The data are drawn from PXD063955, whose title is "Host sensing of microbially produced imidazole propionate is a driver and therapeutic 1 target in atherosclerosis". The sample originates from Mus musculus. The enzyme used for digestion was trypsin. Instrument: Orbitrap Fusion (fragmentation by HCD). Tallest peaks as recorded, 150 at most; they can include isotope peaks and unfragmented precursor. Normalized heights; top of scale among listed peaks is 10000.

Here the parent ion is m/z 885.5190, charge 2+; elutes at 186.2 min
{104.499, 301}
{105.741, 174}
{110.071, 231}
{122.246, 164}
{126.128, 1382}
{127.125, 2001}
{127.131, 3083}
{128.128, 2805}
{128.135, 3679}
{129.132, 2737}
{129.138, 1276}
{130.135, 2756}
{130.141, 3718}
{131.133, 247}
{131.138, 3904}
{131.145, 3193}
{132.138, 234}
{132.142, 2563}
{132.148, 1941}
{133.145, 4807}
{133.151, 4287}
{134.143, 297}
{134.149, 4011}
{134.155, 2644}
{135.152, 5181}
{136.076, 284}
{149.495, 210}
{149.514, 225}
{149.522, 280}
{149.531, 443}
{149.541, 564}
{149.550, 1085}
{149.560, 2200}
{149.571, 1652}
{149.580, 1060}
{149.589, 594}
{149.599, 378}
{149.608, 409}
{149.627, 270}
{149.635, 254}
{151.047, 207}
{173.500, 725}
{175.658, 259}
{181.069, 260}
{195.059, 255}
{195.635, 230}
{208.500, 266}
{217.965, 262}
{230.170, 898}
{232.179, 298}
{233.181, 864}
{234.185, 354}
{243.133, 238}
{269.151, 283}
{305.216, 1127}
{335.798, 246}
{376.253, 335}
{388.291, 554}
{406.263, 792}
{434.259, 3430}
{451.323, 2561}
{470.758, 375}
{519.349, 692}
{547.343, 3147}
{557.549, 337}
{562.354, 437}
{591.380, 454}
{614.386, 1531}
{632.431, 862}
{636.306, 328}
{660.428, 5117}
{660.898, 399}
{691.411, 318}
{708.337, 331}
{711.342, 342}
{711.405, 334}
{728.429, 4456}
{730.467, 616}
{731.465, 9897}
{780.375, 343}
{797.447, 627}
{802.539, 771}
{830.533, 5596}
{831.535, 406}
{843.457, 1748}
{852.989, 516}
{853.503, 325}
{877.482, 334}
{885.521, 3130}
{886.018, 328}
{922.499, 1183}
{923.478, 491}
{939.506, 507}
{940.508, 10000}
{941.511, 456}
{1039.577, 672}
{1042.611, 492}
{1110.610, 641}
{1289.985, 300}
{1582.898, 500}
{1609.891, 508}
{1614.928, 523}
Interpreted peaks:
y1 +K(+304.21): 451.323
y2 +Y: 614.386
y3 +N: 728.429
y4 +N(+0.98): 843.457
y5 +P: 940.508
y5²⁺: 470.758
y6 +V: 1039.577
y7 +A: 1110.610
b1 +(+304.21)-E: 434.259
b2 +L: 547.343
b3 +L: 660.428
b4 +A: 731.465
b5 +V: 830.533
b7 +PN(+0.98): 1042.611
y3-NH3: 711.405
y5-NH3: 923.478
a1: 406.263
a2: 519.349
a3: 632.431
a5: 802.539
prec²⁺: 885.521
Imm-Y: 136.076
intact tag: 305.216
tag reporter: 126.128
tag reporter: 127.125
tag reporter: 127.131
tag reporter: 128.128
tag reporter: 128.135
tag reporter: 129.132
tag reporter: 129.138
tag reporter: 130.135
tag reporter: 130.141
tag reporter: 131.133
tag reporter: 131.138
tag reporter: 131.145
tag reporter: 132.138
tag reporter: 132.142
tag reporter: 132.148
tag reporter: 133.145
tag reporter: 133.151
tag reporter: 134.143
tag reporter: 134.149
tag reporter: 134.155
tag reporter: 135.152
b5 M+1: 831.535
prec²⁺ M+1: 886.018
y5 M+1: 941.511
Rank 1: (+304.21)-ELLAVPN(+0.98)NYK(+304.21) (confident)
PTMs: a TMTpro tag on the N-terminus, deamidation on N7 and a TMTpro tag on K10; Elemental formula: C69[13C]14H134N14[15N]4O23; Precursor error: +0.8 ppm; Intensity explained: 82%; Bonds covered: 9 of 9; Taxon: Mus musculus